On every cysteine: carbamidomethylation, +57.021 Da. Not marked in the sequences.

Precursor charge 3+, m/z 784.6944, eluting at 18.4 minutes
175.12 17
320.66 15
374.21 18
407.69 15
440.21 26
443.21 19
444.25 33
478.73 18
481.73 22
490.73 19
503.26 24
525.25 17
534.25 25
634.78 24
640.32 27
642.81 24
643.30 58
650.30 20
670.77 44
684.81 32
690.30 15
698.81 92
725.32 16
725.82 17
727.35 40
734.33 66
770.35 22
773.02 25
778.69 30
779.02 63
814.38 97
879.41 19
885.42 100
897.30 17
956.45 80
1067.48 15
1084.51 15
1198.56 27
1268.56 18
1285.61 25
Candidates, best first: {"(pyro)-QSGTRHTQTSSGGQAASSHEQAR": "99%"}
Mods: cyclisation to pyroglutamate on the N-terminus; Cleavages seen: 14 of 22; Protein: Filaggrin (FLG, P20930); Organism: Homo sapiens; Measured neutral mass: 2351.061 Da
Assigned peaks: 175.12 [y1] | 374.21 [y3] | 503.26 [y4] | 640.32 [y5] | 320.66 [y5²⁺] | 727.35 [y6] | 814.38 [y7] | 407.69 [y7²⁺] | 885.42 [y8] | 443.21 [y8²⁺] | 956.45 [y9] | 478.73 [y9²⁺] | 1084.51 [y10] | 1198.56 [y12] | 1285.61 [y13] | 643.30 [y13²⁺] | 650.30 [b6] | 879.41 [b8] | 440.21 [b8²⁺] | 490.73 [b9²⁺] | 1067.48 [b10] | 534.25 [b10²⁺] | 1268.56 [b13] | 634.78 [b13²⁺] | 698.81 [b14²⁺] | 734.33 [b15²⁺] | 481.73 [b9-H2O²⁺] | 525.25 [b10-H2O²⁺] | 690.30 [b14-NH3²⁺] | 725.32 [b15-H2O²⁺] | 725.82 [b15-NH3²⁺] | 778.69 [precursor-H2O³⁺] | 779.02 [precursor-NH3³⁺]

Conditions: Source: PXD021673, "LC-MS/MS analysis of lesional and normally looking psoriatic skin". The sample under study is from Homo sapiens. Enzymatic digestion was performed using trypsin. Data were collected with HCD fragmentation on Q Exactive.